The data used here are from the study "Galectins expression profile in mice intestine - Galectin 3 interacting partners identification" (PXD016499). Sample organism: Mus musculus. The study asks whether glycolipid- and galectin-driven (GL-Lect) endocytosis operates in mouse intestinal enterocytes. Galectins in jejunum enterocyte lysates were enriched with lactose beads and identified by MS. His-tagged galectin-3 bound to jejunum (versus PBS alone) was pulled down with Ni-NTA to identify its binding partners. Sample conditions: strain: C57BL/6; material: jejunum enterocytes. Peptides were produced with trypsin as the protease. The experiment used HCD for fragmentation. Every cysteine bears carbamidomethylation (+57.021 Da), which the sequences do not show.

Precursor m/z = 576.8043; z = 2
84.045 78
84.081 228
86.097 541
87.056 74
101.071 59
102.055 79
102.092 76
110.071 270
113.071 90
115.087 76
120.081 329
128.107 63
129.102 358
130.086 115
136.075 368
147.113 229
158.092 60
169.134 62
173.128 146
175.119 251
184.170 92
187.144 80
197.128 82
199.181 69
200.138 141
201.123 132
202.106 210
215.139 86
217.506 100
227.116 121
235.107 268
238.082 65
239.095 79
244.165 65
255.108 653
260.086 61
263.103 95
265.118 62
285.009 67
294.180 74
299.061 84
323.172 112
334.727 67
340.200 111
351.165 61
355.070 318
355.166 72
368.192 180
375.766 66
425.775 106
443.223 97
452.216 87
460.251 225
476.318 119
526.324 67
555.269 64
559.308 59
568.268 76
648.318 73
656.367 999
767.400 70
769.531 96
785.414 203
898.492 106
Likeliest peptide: [Delta:H(2)C(2)]-NNLEPVPSTR
Estimated confidence: fair
Observed mass: 1151.594 Da
Assignments: imm. E-H2O 84.045, imm. L/I 86.097, imm. N 87.056, imm. E 102.055, a1 113.071, y1-NH3 158.092, y1 175.119, a2 227.116, b2-NH3 238.082, b2 255.108, internal PVP 294.180, a3 340.200, b3-NH3 351.165, b3 368.192, y4-NH3 443.223, y4 460.251, y6 656.367, y7-H2O 767.400, y7 785.414, y8 898.492